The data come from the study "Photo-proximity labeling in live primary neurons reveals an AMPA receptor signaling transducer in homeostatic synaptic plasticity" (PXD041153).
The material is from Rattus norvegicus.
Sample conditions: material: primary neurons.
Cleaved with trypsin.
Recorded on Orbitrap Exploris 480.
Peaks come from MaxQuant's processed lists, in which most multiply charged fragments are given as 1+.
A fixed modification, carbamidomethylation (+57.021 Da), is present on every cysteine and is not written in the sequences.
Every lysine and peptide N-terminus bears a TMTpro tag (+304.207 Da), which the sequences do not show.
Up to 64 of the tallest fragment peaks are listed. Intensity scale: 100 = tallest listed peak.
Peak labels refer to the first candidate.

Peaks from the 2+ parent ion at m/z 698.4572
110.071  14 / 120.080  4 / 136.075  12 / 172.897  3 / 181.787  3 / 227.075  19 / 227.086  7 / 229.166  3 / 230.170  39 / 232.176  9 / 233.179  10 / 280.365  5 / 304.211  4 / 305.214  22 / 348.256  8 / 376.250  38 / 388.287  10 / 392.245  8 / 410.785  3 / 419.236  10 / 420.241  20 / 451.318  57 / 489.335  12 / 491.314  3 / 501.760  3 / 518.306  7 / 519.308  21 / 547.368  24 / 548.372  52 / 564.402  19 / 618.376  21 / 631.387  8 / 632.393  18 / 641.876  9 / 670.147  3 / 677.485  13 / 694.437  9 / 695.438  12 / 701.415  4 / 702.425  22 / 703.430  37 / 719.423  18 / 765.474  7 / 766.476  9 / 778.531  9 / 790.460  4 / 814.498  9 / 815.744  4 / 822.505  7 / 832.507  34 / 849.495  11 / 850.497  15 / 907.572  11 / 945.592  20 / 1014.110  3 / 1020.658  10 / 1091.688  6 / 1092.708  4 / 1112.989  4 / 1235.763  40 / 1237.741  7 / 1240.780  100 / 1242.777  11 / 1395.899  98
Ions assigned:
451.318: y1
564.402: y2
677.485: y3
778.531: y4
907.572: y5
1020.658: y6
376.250: b1
489.335: b2
618.376: b3
719.423: b4
832.507: b5
945.592: b6
701.415: b4-H2O
814.498: b5-H2O
348.256: a1
1395.899: parent
305.214: whole tag
Ranking:
1. AIETLIK [0.50]
2. ALETLIK [0.50]
The I/L forms fit the peaks equally well.
Observed mass: 1394.900 Da